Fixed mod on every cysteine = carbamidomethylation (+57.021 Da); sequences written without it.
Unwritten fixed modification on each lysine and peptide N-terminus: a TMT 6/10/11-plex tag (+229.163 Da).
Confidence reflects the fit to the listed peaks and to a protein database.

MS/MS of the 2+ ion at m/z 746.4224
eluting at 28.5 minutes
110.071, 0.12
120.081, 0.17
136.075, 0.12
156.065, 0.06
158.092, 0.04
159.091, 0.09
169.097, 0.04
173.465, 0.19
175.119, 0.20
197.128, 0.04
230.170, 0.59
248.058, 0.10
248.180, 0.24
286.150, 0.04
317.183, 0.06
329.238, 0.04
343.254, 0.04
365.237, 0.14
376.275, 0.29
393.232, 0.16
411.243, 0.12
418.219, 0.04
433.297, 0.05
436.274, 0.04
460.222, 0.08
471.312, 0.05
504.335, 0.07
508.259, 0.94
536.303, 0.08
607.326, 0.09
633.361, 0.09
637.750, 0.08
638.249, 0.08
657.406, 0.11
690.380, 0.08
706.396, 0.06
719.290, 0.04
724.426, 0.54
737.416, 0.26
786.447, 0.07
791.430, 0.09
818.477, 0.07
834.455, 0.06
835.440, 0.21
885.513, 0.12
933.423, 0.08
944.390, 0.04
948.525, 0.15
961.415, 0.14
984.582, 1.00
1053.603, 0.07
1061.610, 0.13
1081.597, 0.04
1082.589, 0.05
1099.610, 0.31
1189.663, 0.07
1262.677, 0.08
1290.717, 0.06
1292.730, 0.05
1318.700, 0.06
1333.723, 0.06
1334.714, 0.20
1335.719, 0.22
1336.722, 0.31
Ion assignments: 175.12 y1 +R, 657.41 y5, 786.45 y6 +E, 885.51 y7 +V, 984.58 y8 +V, 1099.61 y9 +N(+0.98), 393.23 b1 +Y, 508.26 b2 +N(+0.98), 607.33 b3 +V, 706.40 b4 +V, 835.44 b5 +E, 948.53 b6 +I, 1061.61 b7 +L, 1189.66 b8 +Q, 158.09 y1-NH3, 286.15 y2-NH3, 1081.60 y9-H2O, 1082.59 y9-NH3, 365.24 a1, 737.42 p-H2O²⁺, 136.08 immonium Y, 230.17 tag ion
Peptide candidates:
- YN(+0.98)VVEILQQR | confident
Modified residues: deamidation on N2 | Molecular formula: C64[13C]4H111N16[15N]O20 | Monoisotopic mass: 1490.8296 Da | Precursor error: +0.4 ppm | Share of listed intensity explained: 52% | Cleavages seen: 9 of 9 | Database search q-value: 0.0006 | Protein: Plasma membrane ATPase (CTHT_0008510, G0S027) | Protein positions: 613-622 | Precursor neutral mass: 1490.830 Da

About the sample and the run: Source species: Thermochaetoides thermophila. Recorded for this sample: strain: CGMCC 3.17990; material: mycelium; medium: CCM medium; time: 3 days growth; temperature: 30, 50 and 55 °C mixed in one TMT set; fraction: 3. Proteolysis: trypsin. Which instrument and fragmentation? Q Exactive Plus and HCD.